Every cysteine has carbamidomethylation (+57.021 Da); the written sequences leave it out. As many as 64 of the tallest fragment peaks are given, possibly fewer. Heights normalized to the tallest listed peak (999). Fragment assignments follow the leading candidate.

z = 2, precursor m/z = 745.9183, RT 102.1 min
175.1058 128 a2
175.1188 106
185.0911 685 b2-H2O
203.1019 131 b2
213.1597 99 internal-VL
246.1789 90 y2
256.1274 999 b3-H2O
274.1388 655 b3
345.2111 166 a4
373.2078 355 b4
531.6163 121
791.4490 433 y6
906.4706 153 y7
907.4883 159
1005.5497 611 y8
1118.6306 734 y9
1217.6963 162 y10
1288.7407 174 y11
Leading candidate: TTAVLVDNRFQVK (prob. 99%)
Modified residues: none
Chemical formula: C66H111N19O20
Calculated monoisotopic mass: 1489.8253 Da
Mass error: -2.2 ppm
Explained intensity: 94%
Bonds covered: 7 of 12
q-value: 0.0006
Residues the ladder does not order: N8-Q11, V12-K13

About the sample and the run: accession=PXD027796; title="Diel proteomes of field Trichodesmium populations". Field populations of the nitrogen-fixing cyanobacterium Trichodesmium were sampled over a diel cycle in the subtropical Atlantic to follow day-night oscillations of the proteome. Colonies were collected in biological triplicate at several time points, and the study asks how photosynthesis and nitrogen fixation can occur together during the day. Conditions of this sample: organism: Trichodesmium; material: colonies of mixed morphology; setting: open ocean surface, subtropical Atlantic; extract: SDS protein extract, tryptic digest. The peptides come from proteins digested with trypsin. MS/MS acquired on Q Exactive HF.